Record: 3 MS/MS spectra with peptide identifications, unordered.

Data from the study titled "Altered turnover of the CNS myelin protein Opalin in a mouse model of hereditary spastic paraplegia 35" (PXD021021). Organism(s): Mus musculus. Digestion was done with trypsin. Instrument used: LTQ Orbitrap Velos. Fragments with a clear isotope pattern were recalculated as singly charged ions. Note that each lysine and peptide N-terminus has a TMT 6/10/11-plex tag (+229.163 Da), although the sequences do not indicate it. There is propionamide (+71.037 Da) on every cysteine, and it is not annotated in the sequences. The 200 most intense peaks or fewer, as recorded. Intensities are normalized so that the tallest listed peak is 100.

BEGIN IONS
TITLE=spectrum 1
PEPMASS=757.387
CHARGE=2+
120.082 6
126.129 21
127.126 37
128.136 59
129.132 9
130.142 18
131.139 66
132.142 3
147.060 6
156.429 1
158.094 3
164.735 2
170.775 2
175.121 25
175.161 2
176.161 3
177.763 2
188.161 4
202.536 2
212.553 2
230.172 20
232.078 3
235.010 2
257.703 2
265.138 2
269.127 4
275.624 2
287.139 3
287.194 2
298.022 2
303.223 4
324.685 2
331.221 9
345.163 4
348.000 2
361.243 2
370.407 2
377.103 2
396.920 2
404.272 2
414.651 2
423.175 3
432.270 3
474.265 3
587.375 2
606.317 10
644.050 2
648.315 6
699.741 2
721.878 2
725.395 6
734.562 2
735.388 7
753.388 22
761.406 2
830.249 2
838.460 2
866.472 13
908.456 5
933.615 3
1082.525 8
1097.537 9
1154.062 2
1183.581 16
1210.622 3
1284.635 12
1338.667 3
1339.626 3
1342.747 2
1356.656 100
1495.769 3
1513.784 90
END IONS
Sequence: TTCFICGLER
How sure: 99%
Alternative assignments: none found
Modifications: only the fixed ones | Molecular formula: C62[13C]4H109N16[15N]O19S2 | Monoisotopic mass: 1512.7632 Da | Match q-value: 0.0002 | Residues whose order the peaks leave open: none
Fragment ions: 175.121 is y1 | 474.265 is y4 | 648.315 is y5 | 761.406 is y6 | 1082.525 is y8 | 1183.581 is y9 | 331.221 is b1 | 432.270 is b2 | 606.317 is b3 | 753.388 is b4 | 866.472 is b5 | 1097.537 is b7 | 1210.622 is b8 | 158.094 is y1-NH3 | 287.139 is y2-NH3 | 735.388 is b4-H2O | 303.223 is a1 | 404.272 is a2 | 725.395 is a4 | 1513.784 is precursor | 345.163 is int ICG | 423.175 is int TCF | 120.082 is immonium F | 230.172 is whole tag | 126.129 is reporter ion | 127.126 is reporter ion | 128.136 is reporter ion | 129.132 is reporter ion | 130.142 is reporter ion | 131.139 is reporter ion | 132.142 is reporter ion M+1

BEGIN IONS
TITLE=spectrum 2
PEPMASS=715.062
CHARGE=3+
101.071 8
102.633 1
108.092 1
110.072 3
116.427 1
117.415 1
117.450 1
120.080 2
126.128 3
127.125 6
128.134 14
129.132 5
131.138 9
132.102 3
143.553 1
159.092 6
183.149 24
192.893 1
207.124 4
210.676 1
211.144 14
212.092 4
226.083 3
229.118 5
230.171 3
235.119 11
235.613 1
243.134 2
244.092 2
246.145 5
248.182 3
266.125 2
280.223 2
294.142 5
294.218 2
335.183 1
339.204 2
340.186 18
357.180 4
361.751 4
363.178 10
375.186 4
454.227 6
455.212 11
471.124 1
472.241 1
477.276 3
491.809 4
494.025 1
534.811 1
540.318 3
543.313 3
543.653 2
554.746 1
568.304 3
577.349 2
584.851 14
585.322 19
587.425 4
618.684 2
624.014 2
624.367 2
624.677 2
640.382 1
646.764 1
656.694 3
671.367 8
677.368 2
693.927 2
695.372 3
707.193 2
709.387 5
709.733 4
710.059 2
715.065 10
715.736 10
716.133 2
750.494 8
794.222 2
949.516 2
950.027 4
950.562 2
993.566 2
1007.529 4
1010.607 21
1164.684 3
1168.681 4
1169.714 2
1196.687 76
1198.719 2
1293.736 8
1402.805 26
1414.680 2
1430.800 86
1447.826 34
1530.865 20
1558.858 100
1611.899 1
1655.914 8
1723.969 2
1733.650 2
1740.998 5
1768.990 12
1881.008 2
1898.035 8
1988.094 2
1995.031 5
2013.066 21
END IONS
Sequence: KYPYWPHQPIENL
How sure: 99%
Alternative assignments: none found
Modifications: only the fixed ones | Molecular formula: C98[13C]8H153N21[15N]2O24 | Monoisotopic mass: 2142.1668 Da | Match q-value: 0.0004 | Protein match: ATP synthase peripheral stalk subunit d, mitochondrial (Atp5pd, Q9DCX2) | Species: Mus musculus | Residues whose order the peaks leave open: P3-Y4
Fragment ions: 132.102 is y1 | 246.145 is y2 | 375.186 is y3 | 585.322 is y5 | 587.425 is b1 | 294.218 is b1++ | 750.494 is b2 | 1010.607 is b4 | 1196.687 is b5 | 1293.736 is b6 | 1430.800 is b7 | 1558.858 is b8 | 1655.914 is b9 | 1768.990 is b10 | 1898.035 is b11 | 949.516 is b11++ | 229.118 is y2-NH3 | 357.180 is y3-H2O | 568.304 is y5-NH3 | 695.372 is y6-H2O | 1881.008 is b11-NH3 | 1995.031 is b12-NH3 | 1402.805 is a7 | 1530.865 is a8 | 1740.998 is a10 | 709.387 is precursor-NH3+++ | 715.065 is precursor+++ | 183.149 is int PI-CO | 207.124 is int PH-CO | 211.144 is int PI | 226.083 is int EN-H2O | 235.119 is int PH | 243.134 is int IE | 244.092 is int EN | 266.125 is int HQ | 339.204 is int QPI | 340.186 is int PIE | 363.178 is int PHQ | 454.227 is int PIEN | 101.071 is immonium Q | 110.072 is immonium H | 159.092 is immonium W | 230.171 is whole tag | 126.128 is reporter ion | 127.125 is reporter ion | 128.134 is reporter ion | 129.132 is reporter ion | 131.138 is reporter ion

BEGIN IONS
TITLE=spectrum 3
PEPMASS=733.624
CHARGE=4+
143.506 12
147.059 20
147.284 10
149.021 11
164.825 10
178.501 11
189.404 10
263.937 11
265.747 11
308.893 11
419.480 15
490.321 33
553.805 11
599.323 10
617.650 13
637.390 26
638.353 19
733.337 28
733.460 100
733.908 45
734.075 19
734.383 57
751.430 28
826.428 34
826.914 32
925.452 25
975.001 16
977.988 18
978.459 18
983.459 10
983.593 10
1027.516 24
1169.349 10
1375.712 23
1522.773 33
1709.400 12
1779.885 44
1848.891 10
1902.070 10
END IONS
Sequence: ADETKDEQFEQCVQNFNK
How sure: 90%
Alternative assignments: none found
Modifications: only the fixed ones | Molecular formula: C118[13C]12H202N29[15N]3O42S | Monoisotopic mass: 2930.4689 Da | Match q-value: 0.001 | Protein match: Myc box-dependent-interacting protein 1 (Bin1, O08539) | Species: Mus musculus | Residues whose order the peaks leave open: A1-Q8, C12-Q14, N17-K18
Fragment ions: 490.321 is y2 | 637.390 is y3 | 751.430 is y4 | 1375.712 is b8 | 1522.773 is b9 | 826.428 is b10++ | 1779.885 is b11